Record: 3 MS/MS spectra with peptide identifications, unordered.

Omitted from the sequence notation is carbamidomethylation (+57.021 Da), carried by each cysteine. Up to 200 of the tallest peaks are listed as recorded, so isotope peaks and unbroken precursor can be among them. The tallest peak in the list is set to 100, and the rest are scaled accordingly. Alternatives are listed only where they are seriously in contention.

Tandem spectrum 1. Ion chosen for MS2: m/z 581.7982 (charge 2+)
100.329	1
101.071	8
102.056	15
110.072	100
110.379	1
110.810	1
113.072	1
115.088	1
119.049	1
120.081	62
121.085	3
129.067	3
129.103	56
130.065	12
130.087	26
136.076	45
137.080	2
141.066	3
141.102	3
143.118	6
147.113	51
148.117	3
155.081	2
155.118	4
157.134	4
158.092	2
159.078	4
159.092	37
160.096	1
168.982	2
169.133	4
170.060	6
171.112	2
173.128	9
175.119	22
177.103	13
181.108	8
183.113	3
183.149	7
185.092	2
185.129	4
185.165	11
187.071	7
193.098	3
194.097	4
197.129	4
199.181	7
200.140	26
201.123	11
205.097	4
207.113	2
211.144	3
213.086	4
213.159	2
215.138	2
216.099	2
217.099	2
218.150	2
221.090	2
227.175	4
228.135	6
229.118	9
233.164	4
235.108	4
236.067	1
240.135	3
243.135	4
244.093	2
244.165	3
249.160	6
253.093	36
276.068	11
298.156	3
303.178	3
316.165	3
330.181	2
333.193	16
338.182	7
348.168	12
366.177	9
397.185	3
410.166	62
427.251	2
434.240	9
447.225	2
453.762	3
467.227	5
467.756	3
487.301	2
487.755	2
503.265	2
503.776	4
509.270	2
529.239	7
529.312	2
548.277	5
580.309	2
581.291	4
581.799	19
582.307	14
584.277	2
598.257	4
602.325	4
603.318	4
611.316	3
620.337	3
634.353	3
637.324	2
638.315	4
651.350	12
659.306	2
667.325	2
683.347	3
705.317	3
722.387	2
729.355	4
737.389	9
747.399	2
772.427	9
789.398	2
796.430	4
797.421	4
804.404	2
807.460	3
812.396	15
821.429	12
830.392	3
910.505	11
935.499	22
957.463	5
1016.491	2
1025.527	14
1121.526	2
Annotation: 110.07 (immonium H) | 129.10 (y1-18) | 130.09 (y1-17) | 136.08 (immonium Y) | 137.08 (immonium Y M+1) | 147.11 (y1) | 148.12 (y1 M+1) | 159.09 (immonium W) | 160.10 (immonium W M+1) | 173.13 (internal-SL-28) | 183.11 (internal-SL-18) | 197.13 (internal-LT-18) | 201.12 (internal-SL) | 215.14 (internal-LT) | 229.12 (internal-DL) | 253.09 (b2) | 316.17 (y2-17) | 333.19 (y2) | 338.18 (a3) | 348.17 (b3-18) | 366.18 (b3) | 434.24 (y3) | 529.24 (b4) | 529.31 (y4-18) | 581.80 (precursor^2+) | 598.26 (b5-18) | 634.35 (y5) | 729.36 (b6) | 797.42 (y6) | 812.40 (b7-18) | 830.39 (b7) | 910.51 (y7) | 1016.49 (b8) | 1025.53 (y8)
Sequences that fit:
1) HDLYSLTWK [0.99]
Calculated mass: 1161.5819 Da; Matched intensity: 48%

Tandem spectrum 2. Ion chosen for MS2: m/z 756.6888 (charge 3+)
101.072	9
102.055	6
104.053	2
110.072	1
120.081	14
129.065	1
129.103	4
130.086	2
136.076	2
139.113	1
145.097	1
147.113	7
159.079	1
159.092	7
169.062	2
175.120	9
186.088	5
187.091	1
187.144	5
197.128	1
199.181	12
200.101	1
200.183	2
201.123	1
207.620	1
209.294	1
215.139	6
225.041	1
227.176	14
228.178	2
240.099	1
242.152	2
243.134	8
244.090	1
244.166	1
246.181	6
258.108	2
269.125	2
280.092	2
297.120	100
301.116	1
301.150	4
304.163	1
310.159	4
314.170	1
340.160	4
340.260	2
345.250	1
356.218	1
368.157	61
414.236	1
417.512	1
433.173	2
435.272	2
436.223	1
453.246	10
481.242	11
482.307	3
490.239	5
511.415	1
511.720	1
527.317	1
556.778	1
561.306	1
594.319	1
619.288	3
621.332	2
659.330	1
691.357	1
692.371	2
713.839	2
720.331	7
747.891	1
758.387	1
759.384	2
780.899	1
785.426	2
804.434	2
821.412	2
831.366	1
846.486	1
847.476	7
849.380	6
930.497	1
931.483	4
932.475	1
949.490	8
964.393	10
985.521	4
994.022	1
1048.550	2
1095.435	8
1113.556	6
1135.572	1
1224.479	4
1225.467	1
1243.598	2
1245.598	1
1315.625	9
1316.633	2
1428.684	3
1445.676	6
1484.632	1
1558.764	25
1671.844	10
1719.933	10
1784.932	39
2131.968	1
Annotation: 101.07 (immonium Q) | 102.06 (immonium E) | 104.05 (immonium M) | 120.08 (immonium F) | 145.10 (a2) | 159.09 (immonium W) | 175.12 (y1) | 301.15 (b3) | 304.16 (y2) | 414.24 (b4) | 490.24 (y3) | 527.32 (b5) | 619.29 (y4) | 720.33 (y5) | 831.37 (y6-18) | 849.38 (y6) | 931.48 (b8) | 964.39 (y7) | 1095.44 (y8) | 1224.48 (y9) | 1484.63 (y11)
Sequences that fit:
1) TAQLLQEFLEMDETEWER [0.99]
Calculated mass: 2267.0416 Da; Matched intensity: 18%

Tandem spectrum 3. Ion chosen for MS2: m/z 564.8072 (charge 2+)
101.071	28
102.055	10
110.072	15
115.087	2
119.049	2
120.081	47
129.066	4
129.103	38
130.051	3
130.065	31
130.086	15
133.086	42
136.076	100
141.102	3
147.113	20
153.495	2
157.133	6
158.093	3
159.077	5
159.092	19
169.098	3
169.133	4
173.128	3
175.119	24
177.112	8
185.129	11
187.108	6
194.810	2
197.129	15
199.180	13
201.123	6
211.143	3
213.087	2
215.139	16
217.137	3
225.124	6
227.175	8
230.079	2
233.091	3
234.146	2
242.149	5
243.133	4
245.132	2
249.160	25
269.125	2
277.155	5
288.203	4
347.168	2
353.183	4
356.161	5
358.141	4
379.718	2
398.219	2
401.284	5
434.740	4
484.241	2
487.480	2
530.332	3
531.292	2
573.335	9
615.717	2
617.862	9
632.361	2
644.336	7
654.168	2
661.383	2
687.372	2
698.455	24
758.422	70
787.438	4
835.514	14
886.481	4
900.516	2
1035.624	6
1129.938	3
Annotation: 101.07 (immonium Q) | 102.06 (a1) | 158.09 (y1-17) | 175.12 (y1) | 215.14 (a2) | 225.12 (b2-18) | 243.13 (b2) | 288.20 (y2) | 353.18 (b3-18) | 358.14 (internal-PME) | 379.72 (y6^2+) | 401.28 (y3) | 434.74 (y7-18^2+) | 530.33 (y4) | 644.34 (y5-17) | 758.42 (y6) | 886.48 (y7)
Sequences that fit:
1) ELQPMELLR [0.99]
Calculated mass: 1127.6009 Da; Matched intensity: 25%

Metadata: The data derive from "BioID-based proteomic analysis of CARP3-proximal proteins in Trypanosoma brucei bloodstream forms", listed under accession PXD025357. Sample organism: Trypanosoma brucei. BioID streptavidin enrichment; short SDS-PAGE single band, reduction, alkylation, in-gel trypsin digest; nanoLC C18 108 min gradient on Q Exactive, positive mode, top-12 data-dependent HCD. Enzymatic digestion was performed using trypsin. Recorded on Q Exactive. Note that fragments of known charge are reported as if singly charged.